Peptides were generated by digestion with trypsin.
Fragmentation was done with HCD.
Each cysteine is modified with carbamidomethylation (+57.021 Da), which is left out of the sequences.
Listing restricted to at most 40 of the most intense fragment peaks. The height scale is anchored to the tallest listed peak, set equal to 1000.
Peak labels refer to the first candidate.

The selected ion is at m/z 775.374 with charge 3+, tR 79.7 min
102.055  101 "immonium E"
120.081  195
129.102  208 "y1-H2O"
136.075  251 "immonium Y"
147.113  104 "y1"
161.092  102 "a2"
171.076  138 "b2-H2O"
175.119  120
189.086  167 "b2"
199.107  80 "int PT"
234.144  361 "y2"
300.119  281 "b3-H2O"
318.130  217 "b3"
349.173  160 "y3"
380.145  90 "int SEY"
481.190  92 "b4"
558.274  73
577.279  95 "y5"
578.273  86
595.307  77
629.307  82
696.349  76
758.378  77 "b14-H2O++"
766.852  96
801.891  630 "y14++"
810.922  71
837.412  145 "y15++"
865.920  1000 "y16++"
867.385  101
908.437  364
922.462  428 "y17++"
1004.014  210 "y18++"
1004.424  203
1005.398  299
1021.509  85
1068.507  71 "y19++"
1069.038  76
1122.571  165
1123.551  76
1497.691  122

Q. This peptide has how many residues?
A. It has 21 residues.

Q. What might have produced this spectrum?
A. TSEYLGAPSCRPTIVDEVDSK (near certain)

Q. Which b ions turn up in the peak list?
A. b2, b3 and b4.

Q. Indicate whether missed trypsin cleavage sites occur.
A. No, none.

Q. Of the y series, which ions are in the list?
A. y1, y2, y3, y5, y14, y15, y16, y17, y18 and y19.

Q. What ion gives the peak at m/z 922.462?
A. m/z 922.462 corresponds to y17++, i.e. the last 17 residues (LGAPSCRPTIVDEVDSK), charge 2+.